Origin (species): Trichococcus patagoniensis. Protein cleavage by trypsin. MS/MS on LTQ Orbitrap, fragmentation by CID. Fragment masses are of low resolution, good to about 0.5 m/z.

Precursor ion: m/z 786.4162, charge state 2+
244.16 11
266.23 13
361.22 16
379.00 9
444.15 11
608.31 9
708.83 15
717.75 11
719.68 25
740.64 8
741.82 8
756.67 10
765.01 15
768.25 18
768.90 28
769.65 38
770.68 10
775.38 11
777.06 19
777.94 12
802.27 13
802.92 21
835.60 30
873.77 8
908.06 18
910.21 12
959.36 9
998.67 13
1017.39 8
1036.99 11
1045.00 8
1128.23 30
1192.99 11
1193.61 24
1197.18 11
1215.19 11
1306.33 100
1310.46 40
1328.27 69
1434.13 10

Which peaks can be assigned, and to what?
379.00 b3 | 444.15 y4 | 717.75 y13++ | 765.01 b7 | 777.06 precursor-H2O++ | 908.06 y8 | 1128.23 b10 | 1197.18 b11-H2O | 1215.19 b11 | 1306.33 y12 | 1310.46 b12-H2O | 1328.27 b12

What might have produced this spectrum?
HQLGVETFTDSIPK (near certain, 99%)